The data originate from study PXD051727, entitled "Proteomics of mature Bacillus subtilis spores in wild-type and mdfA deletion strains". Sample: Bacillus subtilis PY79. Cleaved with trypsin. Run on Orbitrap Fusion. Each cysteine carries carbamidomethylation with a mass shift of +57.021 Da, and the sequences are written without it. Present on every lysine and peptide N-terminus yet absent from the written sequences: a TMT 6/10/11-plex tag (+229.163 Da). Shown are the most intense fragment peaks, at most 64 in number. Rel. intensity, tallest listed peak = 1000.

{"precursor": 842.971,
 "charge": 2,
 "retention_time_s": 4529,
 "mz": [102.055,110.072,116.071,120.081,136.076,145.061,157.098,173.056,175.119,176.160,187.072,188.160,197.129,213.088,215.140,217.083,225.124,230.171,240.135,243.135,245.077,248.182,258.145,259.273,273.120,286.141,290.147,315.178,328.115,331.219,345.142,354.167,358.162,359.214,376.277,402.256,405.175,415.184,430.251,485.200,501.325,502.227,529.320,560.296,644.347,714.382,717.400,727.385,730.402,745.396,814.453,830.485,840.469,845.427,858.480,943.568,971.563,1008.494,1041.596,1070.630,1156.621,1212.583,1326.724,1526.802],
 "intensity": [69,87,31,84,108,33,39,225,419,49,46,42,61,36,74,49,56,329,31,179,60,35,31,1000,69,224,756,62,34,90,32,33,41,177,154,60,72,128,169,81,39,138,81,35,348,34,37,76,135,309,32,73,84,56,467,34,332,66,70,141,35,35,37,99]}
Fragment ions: y1 +R = 175.119, y2 +D = 290.147, y3 +N(+0.98) = 405.175, y4 +P = 502.227, y6 +VI = 714.382, y9 +TLI = 1041.596, y10 +D = 1156.621, y12 +AV = 1326.724, b1 +E = 359.214, b2 +A = 430.251, b3 +V = 529.320, b4 +D = 644.347, b5 +T = 745.396, b6 +L = 858.480, b7 +I = 971.563, b8 +V = 1070.630, y2-NH3 = 273.120, y4-NH3 = 485.200, b5-H2O = 727.385, b6-H2O = 840.469, a1 = 331.219, a2 = 402.256, a3 = 501.325, a5 = 717.400, a6 = 830.485, a7 = 943.568, internal TL-H2O = 197.129, internal PN(+0.98) = 213.088, internal TL = 215.140, internal DT = 217.083, internal AVD = 286.141, internal PN(+0.98)D = 328.115, imm(E) = 102.055, cleaved tag = 230.171
Best hit: EAVDTLIVIPN(+0.98)DR
Match probability: 0.99
Calculated monoisotopic mass: 1683.9246 Da
Share of listed intensity explained: 63%
Protein: Cell division protein FtsZ (ftsZ, P17865)
Residues: 156-168
Measured neutral mass: 1683.927 Da